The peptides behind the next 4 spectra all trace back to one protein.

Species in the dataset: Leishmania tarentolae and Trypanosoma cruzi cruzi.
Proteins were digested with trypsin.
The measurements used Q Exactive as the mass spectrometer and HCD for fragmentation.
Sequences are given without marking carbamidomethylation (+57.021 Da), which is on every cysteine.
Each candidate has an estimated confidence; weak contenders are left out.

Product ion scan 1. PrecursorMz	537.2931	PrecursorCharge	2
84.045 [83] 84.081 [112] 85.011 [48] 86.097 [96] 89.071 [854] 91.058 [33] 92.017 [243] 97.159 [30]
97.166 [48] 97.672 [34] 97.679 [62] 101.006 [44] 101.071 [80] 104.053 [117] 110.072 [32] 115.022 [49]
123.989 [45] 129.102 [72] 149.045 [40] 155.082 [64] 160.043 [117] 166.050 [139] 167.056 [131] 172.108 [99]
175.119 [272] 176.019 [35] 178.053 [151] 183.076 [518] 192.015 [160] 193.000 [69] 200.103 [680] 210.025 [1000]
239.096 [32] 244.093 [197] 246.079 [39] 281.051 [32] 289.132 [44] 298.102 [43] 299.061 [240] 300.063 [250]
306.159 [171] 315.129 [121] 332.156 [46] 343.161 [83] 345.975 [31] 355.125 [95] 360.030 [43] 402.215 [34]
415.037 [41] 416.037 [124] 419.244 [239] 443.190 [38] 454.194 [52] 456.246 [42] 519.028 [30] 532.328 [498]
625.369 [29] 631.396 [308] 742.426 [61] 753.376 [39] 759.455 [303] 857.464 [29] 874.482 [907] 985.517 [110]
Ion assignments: y1 (175.119) | y2 (306.159) | y3 (419.244) | y4 (532.328) | y5 (631.396) | y6 (759.455) | y7 (874.482) | b2 (200.103) | b3 (315.129) | b4 (443.190) | y2-NH3 (289.132) | y3-NH3 (402.215) | y6-NH3 (742.426) | y8-NH3 (985.517) | b2-NH3 (183.076) | b3-NH3 (298.102) | a2 (172.108) | QD internal (244.093) | DQV internal (343.161) | DQVL internal (456.246) | immonium Q-NH3 (84.045) | immonium L/I (86.097) | immonium Q (101.071) | immonium M (104.053)
Proposed sequence: AQDQVLLMR
Chance of being right: 99%
Other contenders: none close

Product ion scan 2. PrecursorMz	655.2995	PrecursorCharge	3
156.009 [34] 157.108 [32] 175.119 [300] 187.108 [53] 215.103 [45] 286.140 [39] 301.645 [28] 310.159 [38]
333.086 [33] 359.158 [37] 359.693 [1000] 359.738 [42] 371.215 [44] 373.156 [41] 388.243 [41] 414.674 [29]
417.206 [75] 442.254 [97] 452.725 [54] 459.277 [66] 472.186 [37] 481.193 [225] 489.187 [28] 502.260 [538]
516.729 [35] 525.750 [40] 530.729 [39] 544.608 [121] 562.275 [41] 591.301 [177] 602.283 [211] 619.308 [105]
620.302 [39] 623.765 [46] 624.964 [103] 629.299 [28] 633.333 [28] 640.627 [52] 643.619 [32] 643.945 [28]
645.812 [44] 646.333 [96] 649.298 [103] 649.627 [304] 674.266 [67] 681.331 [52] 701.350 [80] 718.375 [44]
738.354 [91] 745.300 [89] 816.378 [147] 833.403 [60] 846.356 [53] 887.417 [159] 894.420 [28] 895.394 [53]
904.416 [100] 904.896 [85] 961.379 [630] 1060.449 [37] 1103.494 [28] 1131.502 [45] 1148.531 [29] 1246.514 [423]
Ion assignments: y1 (175.119) | y3 (388.243) | y4 (459.277) | y5 (619.308) | y5 2+ (310.159) | y6 (718.375) | y6 2+ (359.693) | y7 (833.403) | y7 2+ (417.206) | y8 2+ (452.725) | y9 2+ (502.260) | y12 2+ (645.812) | y13 2+ (681.331) | y14 2+ (738.354) | y15 3+ (544.608) | b3 (333.086) | b4 (489.187) | b6 (674.266) | b7 (745.300) | b7 2+ (373.156) | b8 (846.356) | b9 (961.379) | b9 2+ (481.193) | b10 (1060.449) | b10 2+ (530.729) | b12 (1246.514) | b12 2+ (623.765) | b17 2+ (895.394) | y1-H2O (157.108) | y3-NH3 (371.215) | y4-NH3 (442.254) | y5-NH3 (602.283) | y5-NH3 2+ (301.645) | y6-NH3 (701.350) | y7-NH3 (816.378) | y8-NH3 (887.417) | b8-H2O 2+ (414.674) | b9-H2O 2+ (472.186) | p-H2O 3+ (649.298) | p-NH3 3+ (649.627) | DV-CO internal (187.108) | DV internal (215.103) | DVA internal (286.140) | AATD internal (359.158)
Proposed sequence: CGDRNAATDVADVCAGRR
Chance of being right: 99%
Other contenders: none close

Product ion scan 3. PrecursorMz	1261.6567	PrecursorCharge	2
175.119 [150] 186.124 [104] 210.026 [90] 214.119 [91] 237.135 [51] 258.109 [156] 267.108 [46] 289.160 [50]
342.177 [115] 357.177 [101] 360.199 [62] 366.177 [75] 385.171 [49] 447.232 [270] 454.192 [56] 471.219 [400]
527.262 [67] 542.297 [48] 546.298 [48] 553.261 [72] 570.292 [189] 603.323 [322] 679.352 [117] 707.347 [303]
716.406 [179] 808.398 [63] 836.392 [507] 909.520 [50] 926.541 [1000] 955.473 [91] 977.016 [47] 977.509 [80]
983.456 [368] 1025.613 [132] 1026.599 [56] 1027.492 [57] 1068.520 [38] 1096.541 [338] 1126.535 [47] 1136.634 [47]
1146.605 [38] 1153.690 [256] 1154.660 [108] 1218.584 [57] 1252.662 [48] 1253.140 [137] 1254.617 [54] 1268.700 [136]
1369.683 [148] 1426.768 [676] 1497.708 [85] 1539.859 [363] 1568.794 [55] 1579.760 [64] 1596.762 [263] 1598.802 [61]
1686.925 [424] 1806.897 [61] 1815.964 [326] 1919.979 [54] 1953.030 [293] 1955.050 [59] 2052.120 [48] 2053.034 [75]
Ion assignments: y1 (175.119) | y2 (289.160) | y3 (360.199) | y4 (447.232) | y5 (546.298) | y6 (603.323) | y7 (716.406) | y9 (926.541) | y10 (1025.613) | y11 (1153.690) | y12 (1268.700) | y14 (1426.768) | y15 (1539.859) | y16 (1686.925) | y17 (1815.964) | y18 (1953.030) | y18 2+ (977.016) | y19 (2052.120) | b2 (214.119) | b3 (342.177) | b4 (471.219) | b5 (570.292) | b6 (707.347) | b7 (836.392) | b8 (983.456) | b9 (1096.541) | b11 (1254.617) | b13 (1497.708) | b14 (1596.762) | b16 (1806.897) | b17 (1919.979) | y9-NH3 (909.520) | y11-NH3 (1136.634) | y21-NH3 2+ (1146.605) | b4-NH3 (454.192) | b5-NH3 (553.261) | b14-NH3 (1579.760) | a2 (186.124) | a5 (542.297) | a6 (679.352) | a7 (808.398) | p-H2O 2+ (1252.662) | p-NH3 2+ (1253.140) | VH internal (237.135) | QE internal (258.109) | HE internal (267.108) | VQE internal (357.177) | EVH internal (366.177) | HEFL internal (527.262) | y18 2+ iso1 (977.509)
Proposed sequence: NVQEVHEFLGTDQVPILGVSANR
Chance of being right: 99%
Other contenders: none close

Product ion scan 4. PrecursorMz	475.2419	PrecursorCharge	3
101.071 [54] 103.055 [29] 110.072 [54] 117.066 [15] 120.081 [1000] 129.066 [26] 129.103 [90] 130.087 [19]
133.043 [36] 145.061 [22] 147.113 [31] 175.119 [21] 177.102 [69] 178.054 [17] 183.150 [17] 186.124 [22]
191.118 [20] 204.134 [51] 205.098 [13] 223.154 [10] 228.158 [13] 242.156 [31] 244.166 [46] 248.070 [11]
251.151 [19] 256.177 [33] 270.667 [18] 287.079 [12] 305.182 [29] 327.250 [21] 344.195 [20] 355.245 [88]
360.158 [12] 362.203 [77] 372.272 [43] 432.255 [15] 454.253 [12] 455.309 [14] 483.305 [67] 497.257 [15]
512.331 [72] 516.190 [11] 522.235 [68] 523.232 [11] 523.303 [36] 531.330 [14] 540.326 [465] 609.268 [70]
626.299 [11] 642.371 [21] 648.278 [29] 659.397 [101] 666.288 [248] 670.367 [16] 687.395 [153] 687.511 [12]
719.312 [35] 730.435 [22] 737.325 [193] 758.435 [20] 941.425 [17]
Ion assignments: y1 (147.113) | y2 (204.134) | y3 (305.182) | y4 (362.203) | y5 (522.235) | y6 (609.268) | y7 (666.288) | y8 (737.325) | b2 (256.177) | b3 (355.245) | b4 (483.305) | b4 2+ (242.156) | b5 (540.326) | b5 2+ (270.667) | b6 (687.395) | b7 (758.435) | y1-H2O (129.103) | y1-NH3 (130.087) | y2-H2O (186.124) | y4-H2O (344.195) | y7-H2O (648.278) | y8-H2O (719.312) | y8-H2O 2+ (360.158) | b2-NH3 2+ (120.081) | b5-NH3 (523.303) | b6-NH3 (670.367) | a3 (327.250) | a4 (455.309) | a5 (512.331) | a6 (659.397) | a7 (730.435) | GS-CO internal (117.066) | AG internal (129.066) | GS internal (145.061) | GF-CO internal (177.102) | GF internal (205.098) | SC internal (248.070) | immonium Q (101.071) | immonium C(cam) (133.043)
Proposed sequence: RVVQGFAGSCGTGK
Chance of being right: 99%
Other contenders: none close

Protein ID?
G domain-containing protein (LtaPh_3232400, A0A640KQH9, Leishmania tarentolae).

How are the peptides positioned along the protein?
AQDQVLLMR (248-256), NVQEVHEFLGTDQVPILGVSANR (267-289), CGDRNAATDVADVCAGRR (473-490), RVVQGFAGSCGTGK (723-736).

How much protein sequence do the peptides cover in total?
covered=64; length=774 residues; coverage=8%